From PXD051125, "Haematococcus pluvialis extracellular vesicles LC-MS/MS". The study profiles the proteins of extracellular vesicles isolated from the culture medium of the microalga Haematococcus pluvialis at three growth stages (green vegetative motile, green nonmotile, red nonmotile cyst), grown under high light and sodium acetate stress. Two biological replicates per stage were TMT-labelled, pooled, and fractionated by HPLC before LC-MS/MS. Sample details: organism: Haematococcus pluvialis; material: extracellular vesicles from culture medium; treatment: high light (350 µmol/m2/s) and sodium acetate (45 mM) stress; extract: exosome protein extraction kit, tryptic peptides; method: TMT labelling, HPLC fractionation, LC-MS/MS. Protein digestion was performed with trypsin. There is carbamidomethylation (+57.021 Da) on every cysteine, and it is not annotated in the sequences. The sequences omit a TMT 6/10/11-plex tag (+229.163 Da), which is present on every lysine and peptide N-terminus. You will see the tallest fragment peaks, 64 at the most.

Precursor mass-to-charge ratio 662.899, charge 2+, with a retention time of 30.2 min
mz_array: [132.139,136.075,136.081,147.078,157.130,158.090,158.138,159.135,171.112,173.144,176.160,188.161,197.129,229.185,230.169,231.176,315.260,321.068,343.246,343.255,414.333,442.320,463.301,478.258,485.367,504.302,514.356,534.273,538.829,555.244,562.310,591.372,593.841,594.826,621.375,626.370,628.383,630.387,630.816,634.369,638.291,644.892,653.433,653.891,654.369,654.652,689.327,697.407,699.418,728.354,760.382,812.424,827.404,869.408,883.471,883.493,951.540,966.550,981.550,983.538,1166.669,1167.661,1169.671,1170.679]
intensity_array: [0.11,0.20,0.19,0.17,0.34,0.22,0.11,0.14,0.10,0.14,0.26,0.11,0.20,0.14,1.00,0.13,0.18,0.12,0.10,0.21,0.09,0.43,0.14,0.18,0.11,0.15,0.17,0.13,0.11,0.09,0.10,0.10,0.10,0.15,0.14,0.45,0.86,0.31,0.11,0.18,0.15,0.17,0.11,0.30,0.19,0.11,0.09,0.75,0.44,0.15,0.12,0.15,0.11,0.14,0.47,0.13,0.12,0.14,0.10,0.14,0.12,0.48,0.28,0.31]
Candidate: LVADAYSK
Confidence: 99%
Formula: C55[13C]8H103N11[15N]2O17 | Calculated mass: 1323.7804 Da | Bond coverage: 6 of 7 | Order not shown by the fragments: S7-K8
Fragment ions: 136.075 = imm. Y, 230.169 = intact tag, 315.260 = a1, 343.255 = b1, 414.333 = a2, 442.320 = b2, 463.301 = y2, 485.367 = a3, 626.370 = y3, 628.383 = b4, 653.891 = prec-H2O++, 654.369 = prec-NH3++, 697.407 = y4, 699.418 = b5, 812.424 = y5, 883.471 = y6